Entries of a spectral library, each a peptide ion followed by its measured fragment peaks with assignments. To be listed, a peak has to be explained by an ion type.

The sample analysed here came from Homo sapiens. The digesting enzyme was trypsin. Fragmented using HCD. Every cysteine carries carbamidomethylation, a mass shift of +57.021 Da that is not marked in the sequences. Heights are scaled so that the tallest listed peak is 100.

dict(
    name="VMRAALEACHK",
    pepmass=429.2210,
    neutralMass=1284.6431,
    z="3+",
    ms2=[(102.055, 31, "imm. E"), (104.054, 9, "imm. M"), (110.072, 56, "imm. H"), (129.102, 27, "y1-H2O"), (130.086, 9, "y1-NH3"), (133.043, 12, "imm. C(cam)"), (147.113, 26, "y1"), (203.124, 7, "a2"), (243.135, 6, "LE internal"), (258.125, 9, "y4++"), (266.160, 8, "y2-H2O"), (284.173, 42, "y2"), (298.098, 13, "CH internal"), (313.640, 28, "y5-H2O++"), (369.133, 8, "ACH internal"), (387.219, 9, "b3"), (444.201, 21, "y3"), (501.297, 34, "a5"), (515.240, 47, "y4"), (528.275, 11, "y9++"), (529.292, 100, "b5"), (584.787, 27, "y10-H2O++"), (593.796, 58, "y10++"), (614.385, 10, "a6"), (626.269, 23, "y5-H2O"), (642.372, 53, "b6"), (644.282, 38, "y5"), (771.419, 12, "b7")]
)
Reliability: very strong

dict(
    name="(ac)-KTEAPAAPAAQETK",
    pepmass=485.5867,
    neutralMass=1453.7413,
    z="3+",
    ms2=[(129.102, 10, "y1-H2O"), (141.102, 12, "AP-CO internal"), (147.112, 6, "y1"), (169.097, 8, "AP internal"), (171.110, 2, "b1"), (230.147, 2, "y2-H2O"), (240.134, 10, "APA internal"), (248.161, 10, "y2"), (285.150, 16, "b5++"), (320.668, 3, "b6++"), (359.193, 3, "y3-H2O"), (368.191, 4, "PAAQ internal"), (372.697, 100, "y7++"), (408.217, 3, "y8++"), (472.239, 36, "b4"), (488.229, 4, "y4-NH3"), (497.231, 9, "PAAQE internal"), (505.258, 5, "y4"), (569.297, 2, "b5"), (576.297, 28, "y5"), (622.314, 11, "b6-H2O"), (623.300, 2, "b6-NH3"), (640.328, 49, "b6"), (647.334, 35, "y6"), (683.374, 7, "a7"), (693.356, 8, "b7-H2O"), (711.365, 29, "b7"), (744.386, 79, "y7"), (815.422, 5, "y8")]
)
Reliability: very strong